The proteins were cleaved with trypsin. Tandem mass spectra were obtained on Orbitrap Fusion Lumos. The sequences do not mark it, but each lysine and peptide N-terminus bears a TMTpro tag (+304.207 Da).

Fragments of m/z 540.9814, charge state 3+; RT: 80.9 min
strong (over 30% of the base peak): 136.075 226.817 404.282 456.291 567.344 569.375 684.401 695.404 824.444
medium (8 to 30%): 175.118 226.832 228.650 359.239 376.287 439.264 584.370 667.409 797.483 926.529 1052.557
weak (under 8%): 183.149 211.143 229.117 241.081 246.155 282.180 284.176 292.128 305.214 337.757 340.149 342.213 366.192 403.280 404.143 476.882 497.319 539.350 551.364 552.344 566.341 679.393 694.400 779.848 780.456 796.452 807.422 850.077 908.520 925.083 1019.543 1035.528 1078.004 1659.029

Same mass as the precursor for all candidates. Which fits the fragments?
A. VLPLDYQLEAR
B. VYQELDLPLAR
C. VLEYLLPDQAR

Answer: B, VYQELDLPLAR.

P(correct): 0.99
Labelled peaks:
136.08 → imm. Y
175.12 → y1
183.15 → internal-LP-CO
211.14 → internal-LP
228.65 → y4++
229.12 → internal-LD
246.16 → y2
282.18 → internal-PLA
292.13 → internal-YQ
305.21 → cleaved tag
342.21 → y3-NH3
359.24 → y3
376.29 → a1
404.28 → b1
439.26 → y4-NH3
456.29 → y4
539.35 → a2
552.34 → y5-NH3
567.34 → b2
569.38 → y5
667.41 → a3
684.40 → y6
695.40 → b3
780.46 → y7-NH3
796.45 → a4
797.48 → y7
807.42 → b4-NH3
824.44 → b4
908.52 → y8-H2O
926.53 → y8
1035.53 → b6-NH3
1052.56 → b6